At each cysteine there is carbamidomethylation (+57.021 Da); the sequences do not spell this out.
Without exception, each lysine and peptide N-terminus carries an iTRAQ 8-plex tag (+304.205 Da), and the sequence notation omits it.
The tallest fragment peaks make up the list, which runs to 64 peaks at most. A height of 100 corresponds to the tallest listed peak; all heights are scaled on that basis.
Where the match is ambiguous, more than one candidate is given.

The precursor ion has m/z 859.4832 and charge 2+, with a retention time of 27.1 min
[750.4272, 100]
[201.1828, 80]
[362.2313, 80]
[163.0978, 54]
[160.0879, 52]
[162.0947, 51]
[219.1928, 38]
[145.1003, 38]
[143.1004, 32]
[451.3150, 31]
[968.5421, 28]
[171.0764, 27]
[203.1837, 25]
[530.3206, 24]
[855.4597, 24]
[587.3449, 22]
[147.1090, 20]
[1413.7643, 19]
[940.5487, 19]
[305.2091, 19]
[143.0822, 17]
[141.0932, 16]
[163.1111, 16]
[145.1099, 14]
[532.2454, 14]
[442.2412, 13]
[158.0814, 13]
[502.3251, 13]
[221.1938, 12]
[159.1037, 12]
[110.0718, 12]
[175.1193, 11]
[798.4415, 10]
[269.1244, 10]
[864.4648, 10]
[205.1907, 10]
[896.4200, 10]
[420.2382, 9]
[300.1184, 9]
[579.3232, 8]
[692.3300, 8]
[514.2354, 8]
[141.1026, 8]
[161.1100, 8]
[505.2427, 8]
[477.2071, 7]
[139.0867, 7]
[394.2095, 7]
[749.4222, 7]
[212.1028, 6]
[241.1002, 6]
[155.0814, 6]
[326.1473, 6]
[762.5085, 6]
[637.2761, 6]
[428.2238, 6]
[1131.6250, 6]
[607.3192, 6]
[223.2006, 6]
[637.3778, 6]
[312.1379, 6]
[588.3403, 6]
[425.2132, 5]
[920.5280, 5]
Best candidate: GPAGPNGIP[Oxidation]GEK
Estimated confidence: highly likely, 90%
Alternatives: none
PTMs: oxidation on P9
Molecular formula: C61[13C]14H124N20[15N]2O23
Calculated monoisotopic mass: 1716.9620 Da
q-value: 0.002
Precursor neutral mass: 1716.952 Da
Stretches of unproven order: P2-A3, P5-N6, G10-E11
Matched peaks: 451.3150 -> y1 +K, 637.3778 -> y3 +GE, 750.4272 -> y4 +P[Oxidation], 920.5280 -> y6 +GI, 1131.6250 -> y8 +PN, 362.2313 -> b1 +G, 530.3206 -> b3 +PA, 587.3449 -> b4 +G, 798.4415 -> b6 +PN, 855.4597 -> b7 +G, 968.5421 -> b8 +I, 502.3251 -> a3, 940.5487 -> a8, 269.1244 -> internal GPN, 300.1184 -> internal P[Oxidation]GE, 305.2091 -> cleaved tag

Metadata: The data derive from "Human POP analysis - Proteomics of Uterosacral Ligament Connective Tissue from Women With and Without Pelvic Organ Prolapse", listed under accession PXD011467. Source species: Homo sapiens. The study looks for proteins that differ in uterosacral ligament connective tissue between women with pelvic organ prolapse and control women. Tissue from four prolapse patients and four controls was labelled with iTRAQ, and the labelled samples were pooled and analysed together; candidates were checked by western blot. Recorded for this sample: material: uterosacral ligament connective tissue. The digesting enzyme was trypsin. The spectra were recorded on Q Exactive.